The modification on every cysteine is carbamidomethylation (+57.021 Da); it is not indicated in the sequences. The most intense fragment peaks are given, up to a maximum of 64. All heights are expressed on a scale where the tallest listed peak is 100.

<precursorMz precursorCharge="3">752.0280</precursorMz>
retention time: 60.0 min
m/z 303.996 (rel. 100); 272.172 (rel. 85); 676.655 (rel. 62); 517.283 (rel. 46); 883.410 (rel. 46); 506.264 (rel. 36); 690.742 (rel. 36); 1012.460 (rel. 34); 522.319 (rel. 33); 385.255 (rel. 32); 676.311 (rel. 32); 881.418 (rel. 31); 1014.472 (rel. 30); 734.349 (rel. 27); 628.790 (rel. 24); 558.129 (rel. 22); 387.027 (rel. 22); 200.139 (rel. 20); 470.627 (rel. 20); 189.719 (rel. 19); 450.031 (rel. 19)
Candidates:
#1 NLHQSGFTLSGTQMDDHIPR, fairly confident
PTMs: none | Formula: C95H148N30O32S | Mass error: +1.1 ppm | Intensity explained: 38% | Bonds covered: 6 of 19 | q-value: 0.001 | From protein: Dihydropyrimidinase-related protein 4 isoform X1 (dpysl4, A0A8M9Q8F2) | Position in protein: 636-655 | Precursor neutral mass: 2253.062 Da | Residues whose order the peaks leave open: N1-Q4, S5-L9, S10-Q13, M14-D16, P19-R20
Peak identities:
m/z 303.996 (rel. 100) = n/a; 272.172 (rel. 85) = y2; 676.655 (rel. 62) = n/a; 517.283 (rel. 46) = n/a; 883.410 (rel. 46) = y7; 506.264 (rel. 36) = n/a; 690.742 (rel. 36) = n/a; 1012.460 (rel. 34) = n/a; 522.319 (rel. 33) = y4; 385.255 (rel. 32) = y3; 676.311 (rel. 32) = n/a; 881.418 (rel. 31) = y16++; 1014.472 (rel. 30) = n/a; 734.349 (rel. 27) = y6-H2O; 628.790 (rel. 24) = y11++; 558.129 (rel. 22) = n/a; 387.027 (rel. 22) = n/a; 200.139 (rel. 20) = a2; 470.627 (rel. 20) = n/a; 189.719 (rel. 19) = n/a; 450.031 (rel. 19) = n/a

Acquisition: Organism: Danio rerio. Sample conditions: material: photoreceptor outer segments (retina); genotype: bbs1 knockout; time: adult, 5 months; extract: sucrose gradient enriched outer segments. Proteolysis: trypsin. Instrument: Q Exactive HF (fragmentation by HCD).